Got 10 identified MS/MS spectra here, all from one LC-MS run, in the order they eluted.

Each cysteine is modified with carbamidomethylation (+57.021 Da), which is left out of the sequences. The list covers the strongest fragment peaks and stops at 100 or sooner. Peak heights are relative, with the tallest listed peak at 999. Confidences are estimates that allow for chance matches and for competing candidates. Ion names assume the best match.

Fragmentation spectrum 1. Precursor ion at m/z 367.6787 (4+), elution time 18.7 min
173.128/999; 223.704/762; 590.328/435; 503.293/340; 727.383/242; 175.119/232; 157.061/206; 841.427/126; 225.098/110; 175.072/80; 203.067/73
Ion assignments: 175.119 [y1 +R] | 503.293 [y4 +SLQ] | 590.328 [y5 +S] | 727.383 [y6 +H] | 841.427 [y7 +N] | 173.128 [a2] | 157.061 [internal-SS-H2O] | 175.072 [internal-SS] | 203.067 [internal-SD] | 225.098 [internal-SH]
Candidate sequences:
  SISDSHNHSSLQR (90%)
Chemical formula: C58H94N22O23; Share of listed intensity explained: 79%; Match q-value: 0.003; Source protein: Ethanolamine-phosphate cytidylyltransferase (KK1_036219, A0A151RIK4); Order not shown by the fragments: S1-H6, S10-Q12

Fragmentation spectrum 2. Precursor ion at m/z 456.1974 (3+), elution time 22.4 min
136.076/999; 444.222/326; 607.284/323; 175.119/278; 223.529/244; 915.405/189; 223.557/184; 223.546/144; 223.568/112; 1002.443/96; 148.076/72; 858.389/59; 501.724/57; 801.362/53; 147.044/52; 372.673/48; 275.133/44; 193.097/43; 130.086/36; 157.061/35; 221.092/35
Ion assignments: 175.119 [y1 +R] | 444.222 [y4 +GPD] | 607.284 [y5 +Y] | 372.673 [y6(2+) +H] | 801.362 [y7 +G] | 858.389 [y8 +G] | 915.405 [y9 +G] | 1002.443 [y10 +S] | 501.724 [y10(2+)] | 221.092 [b2 +YG] | 193.097 [a2] | 136.076 [immonium Y]
Candidate sequences:
  YGGSSGGGHYGPDR (99%)
Chemical formula: C57H79N19O21; Share of listed intensity explained: 73%; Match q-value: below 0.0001; Source protein: Glycine-rich RNA-binding protein 10 (KK1_023744, A0A151T2M7); Order not shown by the fragments: Y1-G2, G3-S4, G11-D13

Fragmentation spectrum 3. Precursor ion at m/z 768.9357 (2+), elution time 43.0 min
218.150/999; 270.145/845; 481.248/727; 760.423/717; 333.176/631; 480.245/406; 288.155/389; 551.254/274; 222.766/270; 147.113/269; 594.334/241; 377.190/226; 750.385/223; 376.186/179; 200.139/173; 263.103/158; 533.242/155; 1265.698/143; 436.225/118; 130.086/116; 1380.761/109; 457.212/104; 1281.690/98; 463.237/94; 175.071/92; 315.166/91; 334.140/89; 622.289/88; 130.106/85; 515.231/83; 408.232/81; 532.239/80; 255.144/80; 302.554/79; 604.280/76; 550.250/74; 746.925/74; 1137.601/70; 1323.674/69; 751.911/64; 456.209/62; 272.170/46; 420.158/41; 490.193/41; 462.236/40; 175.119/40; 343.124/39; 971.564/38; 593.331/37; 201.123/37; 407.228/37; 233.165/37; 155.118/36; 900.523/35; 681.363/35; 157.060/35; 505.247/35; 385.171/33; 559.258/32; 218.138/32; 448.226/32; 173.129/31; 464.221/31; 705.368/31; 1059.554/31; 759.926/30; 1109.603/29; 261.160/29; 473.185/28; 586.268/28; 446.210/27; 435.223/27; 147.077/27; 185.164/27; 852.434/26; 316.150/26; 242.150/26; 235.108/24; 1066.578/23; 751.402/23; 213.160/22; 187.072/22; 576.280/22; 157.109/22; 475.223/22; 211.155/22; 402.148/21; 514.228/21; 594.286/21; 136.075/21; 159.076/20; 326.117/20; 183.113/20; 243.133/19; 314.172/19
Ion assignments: 175.119 [y1 +R] | 272.170 [y2 +P] | 900.523 [y8] | 971.564 [y9 +A] | 1281.690 [y11 +FY] | 1380.761 [y12 +V] | 852.434 [b7] | 1066.578 [b9 +LT] | 1137.601 [b10 +A] | 1265.698 [b11 +K] | 157.109 [y1-H2O] | 255.144 [y2-NH3] | 1109.603 [a10] | 759.926 [precursor-H2O(2+)] | 760.423 [precursor-NH3(2+)] | 136.075 [immonium Y]
Candidate sequences:
  RVFYASQLTAKPR (90%)
Chemical formula: C70H113N21O18; Share of listed intensity explained: 14%; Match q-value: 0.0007; Source protein: Elongation factor 2 (KK1_029179, A0A151S2W2); Order not shown by the fragments: F3-Y4, S6-Q7, L8-T9

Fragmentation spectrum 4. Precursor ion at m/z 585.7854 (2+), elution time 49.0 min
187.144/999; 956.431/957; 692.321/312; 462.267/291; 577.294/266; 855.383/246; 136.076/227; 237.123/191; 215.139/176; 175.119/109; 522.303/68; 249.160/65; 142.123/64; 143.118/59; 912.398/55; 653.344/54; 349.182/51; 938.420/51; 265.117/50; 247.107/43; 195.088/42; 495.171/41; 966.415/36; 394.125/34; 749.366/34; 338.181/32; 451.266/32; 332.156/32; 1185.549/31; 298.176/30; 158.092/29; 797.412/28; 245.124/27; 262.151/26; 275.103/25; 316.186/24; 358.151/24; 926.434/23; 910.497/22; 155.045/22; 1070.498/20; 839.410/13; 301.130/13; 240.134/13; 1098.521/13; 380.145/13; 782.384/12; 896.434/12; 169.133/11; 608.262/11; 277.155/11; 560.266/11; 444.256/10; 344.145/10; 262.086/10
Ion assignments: 175.119 [y1 +R] | 262.151 [y2 +S] | 349.182 [y3 +S] | 462.267 [y4 +L] | 577.294 [y5 +D] | 692.321 [y6 +D] | 855.383 [y7 +Y] | 956.431 [y8 +T] | 215.139 [b2 +TI] | 316.186 [b3 +T] | 158.092 [y1-NH3] | 245.124 [y2-NH3] | 332.156 [y3-NH3] | 444.256 [y4-H2O] | 560.266 [y5-NH3] | 938.420 [y8-H2O] | 298.176 [b3-H2O] | 187.144 [a2] | 237.123 [internal-TY-CO] | 247.107 [internal-TY-H2O] | 265.117 [internal-TY] | 344.145 [internal-DDL] | 380.145 [internal-TYD] | 394.125 [internal-YDD] | 495.171 [internal-TYDD] | 136.076 [immonium Y]
Candidate sequences:
  TITYDDLSSR (99%)
Chemical formula: C49H79N13O20; Share of listed intensity explained: 83%; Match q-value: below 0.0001; Source protein: Phospho-2-dehydro-3-deoxyheptonate aldolase (KK1_017592, A0A151T7J8); Order not shown by the fragments: T1-I2

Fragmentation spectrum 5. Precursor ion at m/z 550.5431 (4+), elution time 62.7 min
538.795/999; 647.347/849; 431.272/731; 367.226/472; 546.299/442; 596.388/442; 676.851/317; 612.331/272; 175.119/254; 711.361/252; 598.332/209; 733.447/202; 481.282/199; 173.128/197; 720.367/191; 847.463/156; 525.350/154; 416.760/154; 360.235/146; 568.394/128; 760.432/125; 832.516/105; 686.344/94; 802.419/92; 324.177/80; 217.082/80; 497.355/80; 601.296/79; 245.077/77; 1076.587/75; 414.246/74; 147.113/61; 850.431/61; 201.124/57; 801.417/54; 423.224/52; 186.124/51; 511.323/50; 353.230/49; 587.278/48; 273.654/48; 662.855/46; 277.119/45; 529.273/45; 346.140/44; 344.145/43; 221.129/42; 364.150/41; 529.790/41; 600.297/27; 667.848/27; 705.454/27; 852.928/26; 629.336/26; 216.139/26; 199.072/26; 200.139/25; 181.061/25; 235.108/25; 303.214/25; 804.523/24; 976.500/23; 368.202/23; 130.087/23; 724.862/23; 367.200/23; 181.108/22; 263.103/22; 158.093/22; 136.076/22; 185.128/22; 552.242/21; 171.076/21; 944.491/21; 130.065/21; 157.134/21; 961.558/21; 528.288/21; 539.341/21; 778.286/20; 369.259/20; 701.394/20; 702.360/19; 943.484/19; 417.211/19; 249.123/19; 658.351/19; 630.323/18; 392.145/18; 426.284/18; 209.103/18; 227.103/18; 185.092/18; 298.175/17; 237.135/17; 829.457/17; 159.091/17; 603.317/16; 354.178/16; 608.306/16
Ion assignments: 175.119 [y1 +R] | 303.214 [y2 +K] | 360.235 [y3 +G] | 431.272 [y4 +A] | 216.139 [y4(2+)] | 546.299 [y5 +D] | 273.654 [y5(2+)] | 647.347 [y6 +T] | 324.177 [y6(2+)] | 760.432 [y7 +I] | 847.463 [y8 +S] | 976.500 [y9 +E] | 369.259 [b3 +RIV] | 426.284 [b4 +G] | 525.350 [b5 +V] | 596.388 [b6 +A] | 733.447 [b7 +H] | 367.226 [b7(2+)] | 832.516 [b8 +V] | 416.760 [b8(2+)] | 961.558 [b9 +E] | 481.282 [b9(2+)] | 1076.587 [b10 +D] | 538.795 [b10(2+)] | 612.331 [b11(2+) +F] | 676.851 [b12(2+) +E] | 720.367 [b13(2+) +S] | 158.093 [y1-NH3] | 414.246 [y4-NH3] | 528.288 [y5-H2O] | 529.273 [y5-NH3] | 629.336 [y6-H2O] | 630.323 [y6-NH3] | 829.457 [y8-H2O] | 529.790 [b10-H2O(2+)] | 667.848 [b12-H2O(2+)] | 711.361 [b13-H2O(2+)] | 497.355 [a5] | 568.394 [a6] | 705.454 [a7] | 804.523 [a8] | 173.128 [internal-SI-CO] | 181.108 [internal-AH-CO] | 186.124 [internal-GK] | 199.072 [internal-ES-H2O] | 201.124 [internal-SI] | 209.103 [internal-AH] | 217.082 [internal-ES] | 235.108 [internal-DF-CO] | 237.135 [internal-HV] | 245.077 [internal-ED] | 249.123 [internal-FE-CO] | 263.103 [internal-DF] | 277.119 [internal-FE] | 344.145 [internal-VED] | 346.140 [internal-FES-H2O] | 364.150 [internal-FES] | 392.145 [internal-EDF]
Candidate sequences:
  RIVGVAHVEDFESITDAGKR (99%)
Chemical formula: C95H155N29O31; Share of listed intensity explained: 84%; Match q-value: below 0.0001; Source protein: S-methyl-5-thioribose kinase (KK1_008044, A0A151U7P3); Order not shown by the fragments: R1-V3

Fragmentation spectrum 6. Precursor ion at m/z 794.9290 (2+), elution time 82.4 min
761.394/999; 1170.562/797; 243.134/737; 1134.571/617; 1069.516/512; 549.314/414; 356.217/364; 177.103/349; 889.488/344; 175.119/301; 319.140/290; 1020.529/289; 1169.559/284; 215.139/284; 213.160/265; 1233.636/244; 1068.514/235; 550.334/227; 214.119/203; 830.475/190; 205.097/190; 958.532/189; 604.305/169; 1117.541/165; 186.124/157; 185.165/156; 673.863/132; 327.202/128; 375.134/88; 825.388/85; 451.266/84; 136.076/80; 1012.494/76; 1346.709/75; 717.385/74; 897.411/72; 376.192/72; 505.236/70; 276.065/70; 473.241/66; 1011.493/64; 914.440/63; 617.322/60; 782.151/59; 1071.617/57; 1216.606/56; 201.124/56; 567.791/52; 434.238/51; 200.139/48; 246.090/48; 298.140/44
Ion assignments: 175.119 [y1 +R] | 549.314 [y4 +FLN] | 761.394 [y6 +PD] | 889.488 [y7 +K] | 1020.529 [y8 +M] | 1134.571 [y9 +N] | 567.791 [y9(2+)] | 1233.636 [y10 +V] | 617.322 [y10(2+)] | 673.863 [y11(2+) +L] | 243.134 [b2 +LE] | 356.217 [b3 +L] | 1117.541 [y9-NH3] | 1216.606 [y10-NH3] | 215.139 [a2] | 185.165 [internal-LV-CO] | 186.124 [internal-VN-CO] | 213.160 [internal-LV] | 214.119 [internal-VN] | 246.090 [internal-NM] | 327.202 [internal-LVN] | 473.241 [internal-PDFL]
Candidate sequences:
  LELVNMKPDFLNR (99%)
Chemical formula: C71H117N19O20S; Share of listed intensity explained: 56%; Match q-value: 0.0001; Source protein: ABC transporter domain-containing protein (KK1_023887, A0A151TKG2); Order not shown by the fragments: L1-E2, P8-D9, F10-N12

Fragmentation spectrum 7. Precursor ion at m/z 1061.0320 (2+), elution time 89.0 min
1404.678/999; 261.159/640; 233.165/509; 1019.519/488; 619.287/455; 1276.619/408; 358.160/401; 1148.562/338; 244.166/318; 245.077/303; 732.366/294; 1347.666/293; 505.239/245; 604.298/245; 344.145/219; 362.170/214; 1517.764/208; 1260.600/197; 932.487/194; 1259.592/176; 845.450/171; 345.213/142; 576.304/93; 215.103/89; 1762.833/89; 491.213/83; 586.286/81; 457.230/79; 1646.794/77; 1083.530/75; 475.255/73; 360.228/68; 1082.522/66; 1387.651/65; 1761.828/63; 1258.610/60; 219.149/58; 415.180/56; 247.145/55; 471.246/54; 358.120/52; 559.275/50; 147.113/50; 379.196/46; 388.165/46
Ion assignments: 147.113 [y1 +K] | 244.166 [y2 +P] | 345.213 [y3 +T] | 505.239 [y4 +C] | 619.287 [y5 +N] | 732.366 [y6 +L] | 932.487 [y8 +SL] | 1019.519 [y9 +S] | 1148.562 [y10 +E] | 1347.666 [y12 +AQ] | 1404.678 [y13 +G] | 1517.764 [y14 +L] | 1646.794 [y15 +E] | 1761.828 [y16 +D] | 261.159 [b2 +IF] | 360.228 [b3 +V] | 475.255 [b4 +D] | 604.298 [b5 +E] | 1387.651 [y13-NH3] | 586.286 [b5-H2O] | 233.165 [a2] | 576.304 [a5] | 215.103 [internal-VD] | 219.149 [internal-FV-CO] | 245.077 [internal-DE] | 247.145 [internal-FV] | 344.145 [internal-VDE] | 358.160 [internal-DEL] | 362.170 [internal-FVD] | 388.165 [internal-LNC] | 415.180 [internal-DELG] | 457.230 [internal-VDEL] | 491.213 [internal-FVDE] | 1762.833 [y16+i]
Candidate sequences:
  IFVDELGAQESSLLNCTPK (99%)
Chemical formula: C92H149N23O32S; Share of listed intensity explained: 85%; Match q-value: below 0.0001; Source protein: phosphoglucomutase (alpha-D-glucose-1,6-bisphosphate-dependent) (KK1_016050, A0A151T3C9); Order not shown by the fragments: I1-F2, A8-Q9, S12-L13

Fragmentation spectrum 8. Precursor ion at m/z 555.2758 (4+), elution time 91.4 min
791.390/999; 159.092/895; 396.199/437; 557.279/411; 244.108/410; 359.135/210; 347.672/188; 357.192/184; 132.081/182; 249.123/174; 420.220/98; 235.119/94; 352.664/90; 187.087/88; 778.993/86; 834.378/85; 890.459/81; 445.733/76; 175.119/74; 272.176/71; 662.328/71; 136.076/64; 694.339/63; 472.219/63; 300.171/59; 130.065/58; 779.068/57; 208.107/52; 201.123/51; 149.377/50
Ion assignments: 175.119 [y1 +R] | 420.220 [y4 +STG] | 557.279 [y5 +H] | 694.339 [y6 +H] | 347.672 [y6(2+)] | 791.390 [y7 +P] | 396.199 [y7(2+)] | 890.459 [y8 +V] | 445.733 [y8(2+)] | 359.135 [b3 +DGW] | 472.219 [b4 +L] | 235.119 [internal-PH] | 244.108 [internal-GW] | 272.176 [internal-WL-CO] | 300.171 [internal-WL] | 357.192 [internal-GWL] | 159.092 [immonium W]
Candidate sequences:
  DGWLNTGDIGWIVPHHSTGR (90%)
Chemical formula: C99H144N30O29; Share of listed intensity explained: 80%; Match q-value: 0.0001; Source protein: Long-chain-fatty-acid--CoA ligase 1 (KK1_003253, A0A151SQI3); Order not shown by the fragments: D1-W3, N5-I12, S17-G19

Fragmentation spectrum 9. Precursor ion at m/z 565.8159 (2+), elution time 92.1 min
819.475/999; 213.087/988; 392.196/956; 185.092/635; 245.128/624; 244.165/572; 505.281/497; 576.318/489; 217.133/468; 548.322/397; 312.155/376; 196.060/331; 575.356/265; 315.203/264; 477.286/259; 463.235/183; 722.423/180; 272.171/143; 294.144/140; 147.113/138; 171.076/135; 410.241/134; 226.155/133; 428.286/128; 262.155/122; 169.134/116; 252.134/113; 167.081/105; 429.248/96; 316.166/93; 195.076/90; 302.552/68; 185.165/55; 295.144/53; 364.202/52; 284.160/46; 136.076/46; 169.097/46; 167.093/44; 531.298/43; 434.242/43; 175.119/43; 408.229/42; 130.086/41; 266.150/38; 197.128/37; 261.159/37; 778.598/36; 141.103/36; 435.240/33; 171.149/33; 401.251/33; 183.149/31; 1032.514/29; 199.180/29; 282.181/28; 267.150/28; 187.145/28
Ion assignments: 147.113 [y1 +K] | 244.165 [y2 +P] | 315.203 [y3 +A] | 428.286 [y4 +L] | 575.356 [y5 +F] | 722.423 [y6 +F] | 819.475 [y7 +P] | 410.241 [y7(2+)] | 213.087 [b2 +DP] | 312.155 [b3 +V] | 130.086 [y1-NH3] | 226.155 [y2-H2O] | 195.076 [b2-H2O] | 294.144 [b3-H2O] | 185.092 [a2] | 284.160 [a3] | 141.103 [internal-AP-CO] | 169.097 [internal-AP] | 169.134 [internal-PV-CO] | 197.128 [internal-PV] | 217.133 [internal-PF-CO] | 245.128 [internal-PF] | 261.159 [internal-FL] | 267.150 [internal-FF-CO] | 282.181 [internal-LAP] | 295.144 [internal-FF] | 392.196 [internal-PFF] | 408.229 [internal-FFL] | 429.248 [internal-FLAP] | 505.281 [internal-PFFL] | 576.318 [internal-PFFLA]
Candidate sequences:
  DPVPFFLAPK (99%)
Chemical formula: C57H83N11O13; Share of listed intensity explained: 77%; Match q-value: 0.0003; Source protein: pyruvate decarboxylase (KK1_035244, A0A151RLA2); Order not shown by the fragments: D1-P2

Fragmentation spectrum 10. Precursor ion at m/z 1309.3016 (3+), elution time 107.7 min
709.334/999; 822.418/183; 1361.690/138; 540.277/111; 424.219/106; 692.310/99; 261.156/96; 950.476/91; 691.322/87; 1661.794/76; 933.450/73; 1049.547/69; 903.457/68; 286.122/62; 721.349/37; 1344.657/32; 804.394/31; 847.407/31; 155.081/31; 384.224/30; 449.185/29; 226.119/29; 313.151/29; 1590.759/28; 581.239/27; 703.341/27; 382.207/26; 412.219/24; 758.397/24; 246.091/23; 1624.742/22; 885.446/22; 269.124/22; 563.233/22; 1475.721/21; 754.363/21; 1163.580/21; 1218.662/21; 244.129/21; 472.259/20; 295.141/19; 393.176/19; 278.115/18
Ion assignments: 261.156 [y2 +NK] | 424.219 [y3 +Y] | 709.334 [y6 +PGM] | 822.418 [y7 +L] | 950.476 [y8 +Q] | 1049.547 [y9 +V] | 1163.580 [y10 +N] | 1361.690 [y12 +PT] | 1475.721 [y13 +N] | 1590.759 [y14 +D] | 1661.794 [y15 +A] | 721.349 [b7] | 244.129 [y2-NH3] | 692.310 [y6-NH3] | 933.450 [y8-NH3] | 1344.657 [y12-NH3] | 412.219 [b5-H2O] | 540.277 [b6-H2O] | 703.341 [b7-H2O] | 804.394 [b8-H2O] | 903.457 [b9-H2O] | 155.081 [internal-PG] | 246.091 [internal-MN] | 278.115 [internal-YN] | 286.122 [internal-PGM] | 295.141 [internal-NPT-H2O] | 313.151 [internal-NPT] | 393.176 [internal-TQY] | 449.185 [internal-PGMY] | 472.259 [internal-LMNI]
Candidate sequences:
  LGGTTQYTVNNQMVNATLMNIADNPTNVQLPGMYNK (90%)
Chemical formula: C167H269N47O56S3; Share of listed intensity explained: 87%; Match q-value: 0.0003; Order not shown by the fragments: L1-Y7, T8-I21, P25-T26, P31-M33, N35-K36

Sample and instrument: Organism of origin: Cajanus cajan. Sample details: material: leaf. Digest: trypsin. Spectra were acquired on Q Exactive HF.